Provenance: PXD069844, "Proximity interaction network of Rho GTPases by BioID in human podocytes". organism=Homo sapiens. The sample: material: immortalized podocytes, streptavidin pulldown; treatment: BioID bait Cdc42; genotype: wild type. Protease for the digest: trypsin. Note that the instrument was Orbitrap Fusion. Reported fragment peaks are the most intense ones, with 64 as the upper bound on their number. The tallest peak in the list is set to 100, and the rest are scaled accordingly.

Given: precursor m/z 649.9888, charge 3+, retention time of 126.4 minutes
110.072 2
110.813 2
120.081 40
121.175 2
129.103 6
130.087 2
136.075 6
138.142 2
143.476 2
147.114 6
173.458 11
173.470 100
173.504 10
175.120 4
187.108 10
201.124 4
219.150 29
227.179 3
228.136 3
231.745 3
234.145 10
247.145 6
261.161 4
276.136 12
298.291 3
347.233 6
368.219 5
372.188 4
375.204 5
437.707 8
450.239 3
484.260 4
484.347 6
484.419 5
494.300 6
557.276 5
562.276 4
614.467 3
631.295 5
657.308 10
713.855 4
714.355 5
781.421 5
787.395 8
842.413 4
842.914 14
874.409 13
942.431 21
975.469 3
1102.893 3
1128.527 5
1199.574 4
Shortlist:
1) VFQFLNAK[+58.0055]C[+58.0055]ESAFLSK | 75%
Assignments: {"120.081": "immonium F", "129.103": "y1-H2O", "130.087": "y1-NH3", "147.114": "y1", "201.124": "internal LS", "219.150": "a2", "228.136": "internal LN", "234.145": "y2", "247.145": "b2", "261.161": "internal FL", "276.136": "internal FQ", "347.233": "y3", "372.188": "internal NAK[+58.0055]", "375.204": "b3", "494.300": "y4", "657.308": "y11++", "713.855": "y12++", "714.355": "y12++ isotope", "781.421": "y7", "787.395": "y13++", "842.413": "y14-H2O++", "842.914": "y14-NH3++", "942.431": "y8", "1128.527": "y9", "1199.574": "y10"}